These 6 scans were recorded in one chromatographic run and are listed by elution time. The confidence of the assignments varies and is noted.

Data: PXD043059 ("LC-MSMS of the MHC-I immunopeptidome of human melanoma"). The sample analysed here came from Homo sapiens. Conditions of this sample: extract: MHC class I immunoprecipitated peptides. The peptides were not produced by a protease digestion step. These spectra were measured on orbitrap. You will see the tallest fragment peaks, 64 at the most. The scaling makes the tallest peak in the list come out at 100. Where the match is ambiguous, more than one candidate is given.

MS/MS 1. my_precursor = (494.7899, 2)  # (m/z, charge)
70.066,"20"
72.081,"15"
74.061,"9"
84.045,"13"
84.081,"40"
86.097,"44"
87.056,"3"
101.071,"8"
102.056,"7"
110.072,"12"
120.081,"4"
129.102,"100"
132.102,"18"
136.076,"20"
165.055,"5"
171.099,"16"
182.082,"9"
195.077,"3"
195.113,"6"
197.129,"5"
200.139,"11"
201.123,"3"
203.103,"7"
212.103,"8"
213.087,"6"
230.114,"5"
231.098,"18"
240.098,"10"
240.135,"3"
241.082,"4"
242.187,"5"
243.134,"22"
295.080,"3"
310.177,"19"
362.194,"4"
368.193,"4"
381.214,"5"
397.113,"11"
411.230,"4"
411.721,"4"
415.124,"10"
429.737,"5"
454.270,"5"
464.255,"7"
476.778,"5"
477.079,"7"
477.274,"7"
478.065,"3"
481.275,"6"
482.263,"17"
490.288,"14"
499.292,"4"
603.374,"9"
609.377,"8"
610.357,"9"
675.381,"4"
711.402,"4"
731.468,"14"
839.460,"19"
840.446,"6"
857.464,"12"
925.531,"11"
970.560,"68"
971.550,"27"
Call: QEKLKTEL - 0.98
Chemical formula: C43H77N11O15
Error: +5.2 ppm
Intensity explained: 39%
Bond coverage: 5 of 7
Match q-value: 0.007
Source protein: B-cell receptor-associated protein 29 (BCAP29, Q9UHQ4)
Protein positions: 184-191
Peak identities: T immonium = 74.06; E-H2O immonium = 84.05; K-NH3 immonium = 84.08; L/I immonium = 86.10; a1 = 101.07; E immonium = 102.06; y1 = 132.10; a2 = 230.11; b2-H2O = 240.10; b2-NH3 = 241.08; y2-H2O = 243.13; y3 = 362.19; b3-H2O = 368.19; b4-H2O = 481.28; b4-NH3 = 482.26; y4 = 490.29; b4 = 499.29; y5 = 603.37; b5-H2O = 609.38; b5-NH3 = 610.36; b6-NH3 = 711.40; y6 = 731.47; b7-H2O = 839.46; b7-NH3 = 840.45; b7 = 857.46

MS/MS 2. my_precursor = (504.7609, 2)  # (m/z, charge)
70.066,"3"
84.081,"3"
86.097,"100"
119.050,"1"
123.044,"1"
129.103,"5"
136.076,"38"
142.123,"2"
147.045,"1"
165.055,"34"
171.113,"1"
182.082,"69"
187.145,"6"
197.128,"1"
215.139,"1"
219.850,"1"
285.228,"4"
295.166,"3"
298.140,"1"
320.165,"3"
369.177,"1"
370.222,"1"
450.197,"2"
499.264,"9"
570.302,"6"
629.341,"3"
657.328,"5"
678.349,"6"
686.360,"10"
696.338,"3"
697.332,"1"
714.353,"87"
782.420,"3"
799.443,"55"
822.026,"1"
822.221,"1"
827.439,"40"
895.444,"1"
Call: RVNEASGLY - 0.95
Chemical formula: C43H69N13O15
Error: +3.6 ppm
Intensity explained: 84%
Bond coverage: 6 of 8
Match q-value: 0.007
Source protein: FAD-dependent oxidoreductase domain-containing protein 2 (FOXRED2, Q8IWF2)
Protein positions: 439-447
Peak identities: L/I immonium = 86.10; Y immonium = 136.08; GL internal = 171.11; y1 = 182.08; y2 = 295.17; b6-H2O++ = 320.17; b3 = 370.22; b4 = 499.26; b5 = 570.30; a6 = 629.34; b6 = 657.33; a7 = 686.36; b7-H2O = 696.34; b7-NH3 = 697.33; b7 = 714.35; a8 = 799.44; b8 = 827.44

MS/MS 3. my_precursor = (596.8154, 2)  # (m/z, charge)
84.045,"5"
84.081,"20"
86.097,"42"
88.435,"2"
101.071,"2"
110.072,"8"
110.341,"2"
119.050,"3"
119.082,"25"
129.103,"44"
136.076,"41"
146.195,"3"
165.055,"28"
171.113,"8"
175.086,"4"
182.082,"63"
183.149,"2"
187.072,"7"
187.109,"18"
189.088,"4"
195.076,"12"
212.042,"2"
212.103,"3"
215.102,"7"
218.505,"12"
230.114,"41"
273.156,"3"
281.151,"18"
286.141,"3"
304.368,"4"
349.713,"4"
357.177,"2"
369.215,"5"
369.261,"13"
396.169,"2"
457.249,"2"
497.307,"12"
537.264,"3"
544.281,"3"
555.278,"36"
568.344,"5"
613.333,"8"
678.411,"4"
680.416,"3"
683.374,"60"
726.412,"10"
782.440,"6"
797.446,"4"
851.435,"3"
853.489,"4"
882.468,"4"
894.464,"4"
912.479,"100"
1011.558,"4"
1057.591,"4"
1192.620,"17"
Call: TQKPTGIADVY - 0.95
Chemical formula: C53H85N13O18
Error: +2.3 ppm
Intensity explained: 62%
Bond coverage: 6 of 10
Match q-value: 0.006
Source protein: Synphilin-1 (SNCAIP, Q9Y6H5)
Protein positions: 60-70
Peak identities: Q-NH3 immonium = 84.05; K-NH3 immonium = 84.08; L/I immonium = 86.10; Q immonium = 101.07; Y immonium = 136.08; GI internal = 171.11; y1 = 182.08; AD internal = 187.07; DV-CO internal = 187.11; b2-H2O = 212.10; DV internal = 215.10; b2 = 230.11; y2 = 281.15; ADV internal = 286.14; GIAD internal = 357.18; PTGI internal = 369.22; y3 = 396.17; PTGIAD internal = 555.28; b6 = 613.33; b7 = 726.41; b8 = 797.45; b9-H2O = 894.46; b9 = 912.48; b10 = 1011.56; prec = 1192.62

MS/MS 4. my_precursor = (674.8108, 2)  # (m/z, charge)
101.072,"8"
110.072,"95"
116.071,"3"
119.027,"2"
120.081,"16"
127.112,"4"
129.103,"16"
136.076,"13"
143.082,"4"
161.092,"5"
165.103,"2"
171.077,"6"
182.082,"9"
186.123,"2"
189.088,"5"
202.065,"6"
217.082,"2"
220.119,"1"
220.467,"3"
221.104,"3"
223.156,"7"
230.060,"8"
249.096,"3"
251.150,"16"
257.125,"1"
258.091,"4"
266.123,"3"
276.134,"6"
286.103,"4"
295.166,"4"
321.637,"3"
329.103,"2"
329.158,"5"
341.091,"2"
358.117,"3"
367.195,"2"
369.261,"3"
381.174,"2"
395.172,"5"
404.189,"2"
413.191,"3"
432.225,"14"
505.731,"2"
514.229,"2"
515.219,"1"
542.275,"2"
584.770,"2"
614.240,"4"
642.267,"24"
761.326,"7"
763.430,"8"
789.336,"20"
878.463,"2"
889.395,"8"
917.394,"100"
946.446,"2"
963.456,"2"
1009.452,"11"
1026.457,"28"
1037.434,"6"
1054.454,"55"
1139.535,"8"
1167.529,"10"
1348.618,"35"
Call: no confident match

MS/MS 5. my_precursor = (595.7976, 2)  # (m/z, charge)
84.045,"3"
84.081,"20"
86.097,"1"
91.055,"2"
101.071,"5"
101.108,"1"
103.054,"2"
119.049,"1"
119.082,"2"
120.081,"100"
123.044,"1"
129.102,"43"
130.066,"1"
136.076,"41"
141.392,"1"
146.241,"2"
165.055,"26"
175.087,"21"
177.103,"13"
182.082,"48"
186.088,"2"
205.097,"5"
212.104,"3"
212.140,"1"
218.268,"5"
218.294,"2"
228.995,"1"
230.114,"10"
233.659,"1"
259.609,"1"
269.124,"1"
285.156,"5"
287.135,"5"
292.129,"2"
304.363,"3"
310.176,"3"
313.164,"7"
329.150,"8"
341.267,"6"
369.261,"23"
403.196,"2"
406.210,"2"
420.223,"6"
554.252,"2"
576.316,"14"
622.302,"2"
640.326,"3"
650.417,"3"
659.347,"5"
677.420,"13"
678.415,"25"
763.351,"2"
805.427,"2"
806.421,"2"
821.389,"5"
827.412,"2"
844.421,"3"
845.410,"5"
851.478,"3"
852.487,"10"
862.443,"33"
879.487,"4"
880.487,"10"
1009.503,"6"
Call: KYQGVTQGFY - 0.90
Chemical formula: C56H79N13O16
Error: +3.3 ppm
Intensity explained: 58%
Bond coverage: 5 of 9
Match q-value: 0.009
Source protein: WD repeat-containing protein 26 (WDR26, Q9H7D7)
Protein positions: 563-572
Peak identities: Q-NH3 immonium = 84.05; K-NH3 immonium = 84.08; Q immonium = 101.07; a1 = 101.11; F immonium = 120.08; Y immonium = 136.08; GF-CO internal = 177.10; y1 = 182.08; QG internal = 186.09; GF internal = 205.10; TQ-H2O internal = 212.10; TQ internal = 230.11; TQG-H2O internal = 269.12; QGV internal = 285.16; TQG internal = 287.14; YQ internal = 292.13; y2 = 329.15; b3-NH3 = 403.20; b3 = 420.22; b5 = 576.32; b6-H2O = 659.35; b7 = 805.43; b8-NH3 = 845.41; b8 = 862.44; b9 = 1009.50

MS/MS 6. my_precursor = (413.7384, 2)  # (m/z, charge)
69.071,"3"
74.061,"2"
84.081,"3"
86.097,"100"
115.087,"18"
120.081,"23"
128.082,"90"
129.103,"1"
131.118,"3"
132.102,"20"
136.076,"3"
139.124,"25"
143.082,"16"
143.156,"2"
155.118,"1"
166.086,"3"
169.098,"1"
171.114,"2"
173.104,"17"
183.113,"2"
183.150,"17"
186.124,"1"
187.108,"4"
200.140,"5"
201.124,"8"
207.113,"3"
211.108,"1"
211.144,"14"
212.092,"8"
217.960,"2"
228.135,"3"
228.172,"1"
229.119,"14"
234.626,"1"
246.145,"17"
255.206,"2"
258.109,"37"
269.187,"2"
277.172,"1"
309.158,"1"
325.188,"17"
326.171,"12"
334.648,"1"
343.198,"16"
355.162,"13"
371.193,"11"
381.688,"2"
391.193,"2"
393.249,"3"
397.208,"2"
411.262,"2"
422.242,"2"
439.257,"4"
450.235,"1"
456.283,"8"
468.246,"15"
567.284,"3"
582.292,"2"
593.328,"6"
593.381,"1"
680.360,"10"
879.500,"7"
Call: AADIPINI - 0.95
Chemical formula: C37H63N9O12
Error: +3.2 ppm
Intensity explained: 55%
Bond coverage: 6 of 7
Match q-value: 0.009
Source protein: Filamin-A (FLNA, P21333)
Protein positions: 1968-1975
Peak identities: L/I immonium = 86.10; a2 = 115.09; y1 = 132.10; b2 = 143.08; IP-CO internal = 183.15; IP internal = 211.14; y2-H2O = 228.14; y2-NH3 = 229.12; y2 = 246.15; b3 = 258.11; PIN internal = 325.19; DIP internal = 326.17; a4 = 343.20; b4 = 371.19; ADIP internal = 397.21; y4-NH3 = 439.26; b5-H2O = 450.24; y4 = 456.28; b5 = 468.25